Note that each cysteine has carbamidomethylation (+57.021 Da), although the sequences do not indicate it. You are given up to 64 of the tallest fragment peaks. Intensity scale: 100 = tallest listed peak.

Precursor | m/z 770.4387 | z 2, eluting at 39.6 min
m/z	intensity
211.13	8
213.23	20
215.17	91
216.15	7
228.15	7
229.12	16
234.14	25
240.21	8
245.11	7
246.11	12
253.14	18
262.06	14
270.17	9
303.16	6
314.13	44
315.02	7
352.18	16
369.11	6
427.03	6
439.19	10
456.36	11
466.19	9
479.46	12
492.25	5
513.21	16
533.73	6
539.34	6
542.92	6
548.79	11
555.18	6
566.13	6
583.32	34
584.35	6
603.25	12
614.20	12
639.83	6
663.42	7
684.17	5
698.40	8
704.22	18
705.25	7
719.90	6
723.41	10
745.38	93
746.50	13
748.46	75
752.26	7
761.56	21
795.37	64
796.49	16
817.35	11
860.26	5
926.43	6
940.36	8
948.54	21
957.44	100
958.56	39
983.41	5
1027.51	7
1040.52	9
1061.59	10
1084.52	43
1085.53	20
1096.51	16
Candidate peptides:
* TLVLRPDMTGPIAR [0.99]
Elemental formula: C67H118N20O19S
Theoretical neutral mass: 1538.8603 Da
Mass error: +1.7 ppm
Share of listed intensity explained: 63%
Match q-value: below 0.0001
Protein: ATP phosphoribosyltransferase regulatory subunit (hisZ, O34459)
Protein positions: 72-85
Species: Bacillus subtilis
Observed mass: 1538.863 Da
Peak identities: 215.17 is b2+, 228.15 is y2-H2O+, 229.12 is y2-NH3+, 246.11 is y2+, 314.13 is b3+, 439.19 is y4-NH3+, 456.36 is y4+, 479.46 is y9++, 513.21 is y5+, 583.32 is b5+, 584.35 is b5+ 13C, 614.20 is y6+ or y11++, 719.90 is y13++, 745.38 is y7+, 746.50 is y7+ 13C, 761.56 is precursor-H2O++, 795.37 is b7+, 796.49 is b7+ 13C, 860.26 is y8+, 926.43 is b8+, 940.36 is y9-NH3+, 957.44 is y9+, 958.56 is y9+ 13C, 1027.51 is b9+, 1084.52 is b10+, 1085.53 is b10+ 13C, 1096.51 is y10-NH3+

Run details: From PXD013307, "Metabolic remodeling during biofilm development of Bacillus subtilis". Biological source: Bacillus subtilis subsp. subtilis NCIB 3610 = ATCC 6051 = DSM 10. The sample: strain: NCIB 3610; material: pellicle biofilm cells; time: 32 h. Digested with trypsin. The fragments were produced by HCD. Fragment masses are of low resolution, good to about 0.5 m/z.